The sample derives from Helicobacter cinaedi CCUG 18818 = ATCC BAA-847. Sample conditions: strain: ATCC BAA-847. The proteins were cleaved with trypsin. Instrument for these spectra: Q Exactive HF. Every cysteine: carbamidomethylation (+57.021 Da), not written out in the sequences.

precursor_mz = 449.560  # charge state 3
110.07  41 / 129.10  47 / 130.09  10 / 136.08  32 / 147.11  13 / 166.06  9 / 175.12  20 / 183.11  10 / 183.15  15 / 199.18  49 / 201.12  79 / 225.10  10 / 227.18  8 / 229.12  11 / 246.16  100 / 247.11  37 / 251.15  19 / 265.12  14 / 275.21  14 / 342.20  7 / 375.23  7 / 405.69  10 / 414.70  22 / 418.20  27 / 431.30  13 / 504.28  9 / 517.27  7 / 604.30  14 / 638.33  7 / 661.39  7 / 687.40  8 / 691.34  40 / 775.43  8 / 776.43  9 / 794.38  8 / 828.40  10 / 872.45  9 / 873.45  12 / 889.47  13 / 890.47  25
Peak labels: {"110.07": "H immonium", "136.08": "Y immonium", "175.12": "y1", "225.10": "int HS", "246.16": "y2", "251.15": "int IH", "265.12": "a2", "405.69": "y8-H2O^2", "414.70": "y8^2", "418.20": "y4", "517.27": "y5", "604.30": "y6", "638.33": "b5-H2O", "691.34": "y7", "828.40": "y8"}
Sequence: EYLIHSSVGDAR
Confidence: 99%
Intensity explained: 46% | Bonds covered: 7 of 11 | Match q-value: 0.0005 | Neutral mass: 1345.658 Da
Apparently also in the isolation window: LLDINNTEGVKK, charge 3, m/z 448.59; its peaks: y1 147.11, b2 227.18, y2 275.21, b3 342.20, y4 431.30, y6 661.39, y7 775.43, y8 889.47